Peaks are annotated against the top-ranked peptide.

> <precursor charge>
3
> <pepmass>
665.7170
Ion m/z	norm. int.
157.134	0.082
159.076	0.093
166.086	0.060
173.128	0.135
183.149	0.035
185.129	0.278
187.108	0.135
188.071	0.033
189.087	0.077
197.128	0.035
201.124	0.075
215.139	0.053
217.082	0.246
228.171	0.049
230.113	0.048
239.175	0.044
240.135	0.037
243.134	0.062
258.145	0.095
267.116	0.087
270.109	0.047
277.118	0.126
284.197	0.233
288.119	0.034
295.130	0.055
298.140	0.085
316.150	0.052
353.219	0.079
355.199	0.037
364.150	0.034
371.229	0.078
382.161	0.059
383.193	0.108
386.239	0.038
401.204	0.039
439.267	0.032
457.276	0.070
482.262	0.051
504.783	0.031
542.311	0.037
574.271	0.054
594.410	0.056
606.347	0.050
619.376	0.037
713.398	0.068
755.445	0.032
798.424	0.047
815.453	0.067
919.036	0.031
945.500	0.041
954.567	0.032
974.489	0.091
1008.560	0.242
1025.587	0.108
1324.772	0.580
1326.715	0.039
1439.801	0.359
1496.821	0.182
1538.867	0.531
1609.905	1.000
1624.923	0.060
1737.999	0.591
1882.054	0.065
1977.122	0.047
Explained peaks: 815.453 y7; 1025.587 y9 +PI; 619.376 y11++ +LV; 1324.772 y12 +S; 1439.801 y13 +D; 1538.867 y14 +V; 1609.905 y15 +A; 1737.999 y16 +K; 919.036 y17++ +V; 159.076 b2 +TG; 258.145 b3 +V; 386.239 b4 +K; 457.276 b5 +A; 243.134 y2-H2O; 798.424 y7-NH3; 1008.560 y9-NH3; 504.783 y9-NH3++; 240.135 b3-H2O; 439.267 b5-H2O; 173.128 internal SL-CO; 197.128 internal VP; 201.124 internal SL; 228.171 internal VK; 298.140 internal DSL-H2O; 316.150 internal DSL
Likeliest peptide: TGVKAVDSLVPIGRGQREL
Reliability: near certain
Other candidates: none found
PTMs: none; Matched intensity: 60%; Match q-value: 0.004; Residues whose order the peaks leave open: T1-G2, L9-V10, P11-I12, G13-L19

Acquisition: The sample was obtained from Caenorhabditis elegans. Experimental condition: strain: syp-4::ha(ie29); gfp::cosa-1(meIs8); genotype: HA-tagged SYP-4, GFP-tagged COSA-1; material: meiotic nuclei from germline; time: young adult (48 hours after L1); medium: peptone-enriched nematode growth medium with E. coli OP50; treatment: bait: anti-HA antibody (SYP-4::HA); extract: anti-HA immunoprecipitation, in-gel digestion. Digestion was done with chymotrypsin.